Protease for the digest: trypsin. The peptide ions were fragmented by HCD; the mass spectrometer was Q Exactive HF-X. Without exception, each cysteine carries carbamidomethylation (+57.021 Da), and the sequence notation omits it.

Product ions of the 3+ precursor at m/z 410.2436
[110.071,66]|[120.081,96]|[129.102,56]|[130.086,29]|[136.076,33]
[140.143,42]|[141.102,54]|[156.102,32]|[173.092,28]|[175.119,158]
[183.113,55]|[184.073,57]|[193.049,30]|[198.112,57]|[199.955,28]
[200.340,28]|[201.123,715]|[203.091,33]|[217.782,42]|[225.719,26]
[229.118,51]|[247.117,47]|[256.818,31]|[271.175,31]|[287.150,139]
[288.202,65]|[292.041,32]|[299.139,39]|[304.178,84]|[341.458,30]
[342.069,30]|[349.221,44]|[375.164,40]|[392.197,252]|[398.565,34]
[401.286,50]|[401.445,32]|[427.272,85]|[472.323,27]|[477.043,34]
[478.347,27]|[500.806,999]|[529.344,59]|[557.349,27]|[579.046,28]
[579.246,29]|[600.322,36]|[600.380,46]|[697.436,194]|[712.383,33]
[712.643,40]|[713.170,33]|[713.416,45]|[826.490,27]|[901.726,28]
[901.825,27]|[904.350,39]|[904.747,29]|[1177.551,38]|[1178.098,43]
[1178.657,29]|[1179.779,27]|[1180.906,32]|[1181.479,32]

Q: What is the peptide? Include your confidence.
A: DLFRPAGAIIR
ID confidence: near certain, 99%

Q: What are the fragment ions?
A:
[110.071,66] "none"|[120.081,96] "imm F"|[129.102,56] "none"|[130.086,29] "none"|[136.076,33] "none"
[140.143,42] "none"|[141.102,54] "none"|[156.102,32] "none"|[173.092,28] "none"|[175.119,158] "y1"
[183.113,55] "none"|[184.073,57] "none"|[193.049,30] "none"|[198.112,57] "none"|[199.955,28] "none"
[200.340,28] "none"|[201.123,715] "a2"|[203.091,33] "none"|[217.782,42] "none"|[225.719,26] "none"
[229.118,51] "b2"|[247.117,47] "none"|[256.818,31] "none"|[271.175,31] "y2-NH3"|[287.150,139] "none"
[288.202,65] "y2"|[292.041,32] "none"|[299.139,39] "none"|[304.178,84] "int. FR"|[341.458,30] "none"
[342.069,30] "none"|[349.221,44] "y7²⁺"|[375.164,40] "none"|[392.197,252] "none"|[398.565,34] "none"
[401.286,50] "y3"|[401.445,32] "none"|[427.272,85] "y8²⁺"|[472.323,27] "y4"|[477.043,34] "none"
[478.347,27] "none"|[500.806,999] "y9²⁺"|[529.344,59] "y5"|[557.349,27] "y10²⁺"|[579.046,28] "none"
[579.246,29] "none"|[600.322,36] "none"|[600.380,46] "y6"|[697.436,194] "y7"|[712.383,33] "none"
[712.643,40] "none"|[713.170,33] "none"|[713.416,45] "none"|[826.490,27] "none"|[901.726,28] "none"
[901.825,27] "none"|[904.350,39] "none"|[904.747,29] "none"|[1177.551,38] "none"|[1178.098,43] "none"
[1178.657,29] "none"|[1179.779,27] "none"|[1180.906,32] "none"|[1181.479,32] "none"

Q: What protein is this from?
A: Rna-binding domain-containing protein (A0A0F7SK99), residues 252 to 262.